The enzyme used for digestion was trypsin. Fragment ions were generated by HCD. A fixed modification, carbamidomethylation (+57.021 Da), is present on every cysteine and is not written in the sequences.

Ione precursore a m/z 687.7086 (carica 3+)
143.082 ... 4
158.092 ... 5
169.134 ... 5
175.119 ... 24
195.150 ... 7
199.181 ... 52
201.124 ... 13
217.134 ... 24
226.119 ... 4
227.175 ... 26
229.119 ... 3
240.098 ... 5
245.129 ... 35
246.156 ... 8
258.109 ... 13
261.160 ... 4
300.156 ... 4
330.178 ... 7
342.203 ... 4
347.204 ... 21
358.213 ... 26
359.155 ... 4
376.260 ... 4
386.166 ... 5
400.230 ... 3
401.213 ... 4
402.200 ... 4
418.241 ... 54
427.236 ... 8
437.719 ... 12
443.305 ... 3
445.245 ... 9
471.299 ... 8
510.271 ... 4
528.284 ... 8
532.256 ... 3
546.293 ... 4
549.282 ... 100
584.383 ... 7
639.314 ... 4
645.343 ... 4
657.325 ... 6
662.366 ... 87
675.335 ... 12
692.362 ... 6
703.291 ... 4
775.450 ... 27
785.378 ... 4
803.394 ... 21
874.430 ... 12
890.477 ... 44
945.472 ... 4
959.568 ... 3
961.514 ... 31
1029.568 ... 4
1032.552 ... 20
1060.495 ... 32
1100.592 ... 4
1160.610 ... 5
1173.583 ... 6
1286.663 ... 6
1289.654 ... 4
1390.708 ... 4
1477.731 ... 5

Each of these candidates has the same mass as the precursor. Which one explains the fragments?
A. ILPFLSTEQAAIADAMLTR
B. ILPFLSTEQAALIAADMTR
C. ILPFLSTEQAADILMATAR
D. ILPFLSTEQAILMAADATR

(C)

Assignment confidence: high, 99%
Annotated peaks:
143.082: int(AA)
158.092: y1-NH3
175.119: y1
199.181: a2
201.124: int(LS)
217.134: int(PF-CO)
227.175: b2
229.119: int(DI)
240.098: int(EQ-H2O)
245.129: int(PF)
246.156: y2
258.109: int(EQ)
261.160: int(FL)
300.156: int(ADI)
330.178: y3-NH3
342.203: int(DIL)
347.204: y3
358.213: int(LPF)
359.155: int(TEQ)
386.166: int(QAAD)
400.230: y4-H2O
401.213: y4-NH3
418.241: y4
443.305: a4
445.245: int(PFLS)
471.299: b4
532.256: y5-NH3
546.293: int(PFLST)
549.282: y5
584.383: b5
645.343: y6-NH3
662.366: y6
675.335: int(PFLSTE)
775.450: y7
890.477: y8
961.514: y9
1029.568: b9
1032.552: y10
1100.592: b10
1160.610: y11
1286.663: b12
1289.654: y12
1390.708: y13
1477.731: y14